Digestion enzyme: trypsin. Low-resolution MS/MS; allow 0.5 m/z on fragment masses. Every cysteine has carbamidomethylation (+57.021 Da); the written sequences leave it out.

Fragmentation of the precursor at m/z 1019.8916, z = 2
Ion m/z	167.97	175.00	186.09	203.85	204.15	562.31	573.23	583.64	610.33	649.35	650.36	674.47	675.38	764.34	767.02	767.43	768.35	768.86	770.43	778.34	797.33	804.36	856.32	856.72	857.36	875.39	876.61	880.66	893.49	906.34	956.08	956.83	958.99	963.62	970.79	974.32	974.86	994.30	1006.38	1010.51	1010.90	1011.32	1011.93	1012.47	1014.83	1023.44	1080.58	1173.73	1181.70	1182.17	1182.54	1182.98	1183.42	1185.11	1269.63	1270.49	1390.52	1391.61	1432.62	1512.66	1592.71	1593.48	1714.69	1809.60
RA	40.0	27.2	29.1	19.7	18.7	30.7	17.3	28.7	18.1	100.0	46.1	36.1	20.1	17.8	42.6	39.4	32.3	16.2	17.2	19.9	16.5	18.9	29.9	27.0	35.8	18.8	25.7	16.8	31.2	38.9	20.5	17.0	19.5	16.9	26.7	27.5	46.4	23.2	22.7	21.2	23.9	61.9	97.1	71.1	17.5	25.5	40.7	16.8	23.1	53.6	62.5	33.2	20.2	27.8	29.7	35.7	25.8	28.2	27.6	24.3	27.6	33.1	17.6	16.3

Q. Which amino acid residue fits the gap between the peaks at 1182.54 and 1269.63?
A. Gap: 87.09 | Match: serine (S) | Residue mass: 87.03

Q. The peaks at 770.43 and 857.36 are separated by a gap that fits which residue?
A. Observed 86.93, residue mass 87.03, matched to serine (S).

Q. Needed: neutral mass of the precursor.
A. It comes to 2037.769 Da, via (m/z − 1.00728) × 2.

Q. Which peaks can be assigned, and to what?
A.
- y5, 649.35
- y9, 1182.54
- prec-H2O++, 1011.32
- y5 13C, 650.36
- b7, 857.36
- y7, 893.49
- y4, 562.31
- y10, 1269.63
- b11 13C, 1391.61
- y11, 1432.62
- y12, 1592.71
- y1, 175.00
- b11, 1390.52
- y15++, 956.08
- y7-H2O, 875.39
- y6, 764.34
- b6, 770.43
- y14, 1809.60

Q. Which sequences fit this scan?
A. KTGCCYSCEEDSCQVR
Certainty: almost certain, 99%

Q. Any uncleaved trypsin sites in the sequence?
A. 1 missed, following K1.